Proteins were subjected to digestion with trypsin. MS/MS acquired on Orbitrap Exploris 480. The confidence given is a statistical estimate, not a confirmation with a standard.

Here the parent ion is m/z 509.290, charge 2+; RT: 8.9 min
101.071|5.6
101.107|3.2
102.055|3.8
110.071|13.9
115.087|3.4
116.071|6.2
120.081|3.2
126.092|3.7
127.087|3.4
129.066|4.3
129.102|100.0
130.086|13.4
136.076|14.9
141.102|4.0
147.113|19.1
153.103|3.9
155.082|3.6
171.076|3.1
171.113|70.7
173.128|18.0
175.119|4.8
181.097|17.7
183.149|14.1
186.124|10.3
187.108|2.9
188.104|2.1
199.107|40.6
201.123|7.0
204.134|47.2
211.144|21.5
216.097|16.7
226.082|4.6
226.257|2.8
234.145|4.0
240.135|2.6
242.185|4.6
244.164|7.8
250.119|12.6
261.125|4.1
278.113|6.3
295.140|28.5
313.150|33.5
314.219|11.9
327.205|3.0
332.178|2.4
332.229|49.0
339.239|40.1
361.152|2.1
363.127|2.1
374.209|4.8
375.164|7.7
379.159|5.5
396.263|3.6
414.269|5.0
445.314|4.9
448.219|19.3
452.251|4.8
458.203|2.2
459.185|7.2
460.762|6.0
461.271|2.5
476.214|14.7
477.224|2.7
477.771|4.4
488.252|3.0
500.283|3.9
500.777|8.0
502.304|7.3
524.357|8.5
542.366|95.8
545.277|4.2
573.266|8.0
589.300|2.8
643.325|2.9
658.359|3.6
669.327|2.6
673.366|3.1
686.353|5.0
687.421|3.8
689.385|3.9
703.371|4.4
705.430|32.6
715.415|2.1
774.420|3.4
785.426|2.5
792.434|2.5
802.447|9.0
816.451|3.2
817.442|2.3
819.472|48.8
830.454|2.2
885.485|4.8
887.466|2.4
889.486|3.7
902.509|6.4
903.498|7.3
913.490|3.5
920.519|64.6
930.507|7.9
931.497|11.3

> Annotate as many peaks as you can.
147.113 y1 +K | 204.134 y2 +G | 332.229 y3 +K | 445.314 y4 +I | 542.366 y5 +P | 705.430 y6 +Y | 819.472 y7 +N | 920.519 y8 +T | 460.762 y8²⁺ | 199.107 b2 +PT | 313.150 b3 +N | 476.214 b4 +Y | 573.266 b5 +P | 686.353 b6 +I | 129.102 y1-H2O | 130.086 y1-NH3 | 186.124 y2-H2O | 187.108 y2-NH3 | 314.219 y3-H2O | 802.447 y7-NH3 | 902.509 y8-H2O | 903.498 y8-NH3 | 452.251 y8-NH3²⁺ | 181.097 b2-H2O | 295.140 b3-H2O | 458.203 b4-H2O | 459.185 b4-NH3 | 669.327 b6-NH3 | 171.113 a2 | 448.219 a4 | 658.359 a6 | 500.283 parent-H2O²⁺ | 500.777 parent-NH3²⁺ | 183.149 int PI-CO | 188.104 int TN-CO | 211.144 int PI | 216.097 int TN | 242.185 int IK | 250.119 int NY-CO | 261.125 int YP | 278.113 int NY | 339.239 int PIK | 361.152 int TNY-H2O | 374.209 int YPI | 375.164 int NYP | 379.159 int TNY | 396.263 int PIKG | 488.252 int NYPI | 502.304 int YPIK | 101.107 imm. K | 136.076 imm. Y

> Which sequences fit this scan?
PTNYPIKGK [near certain]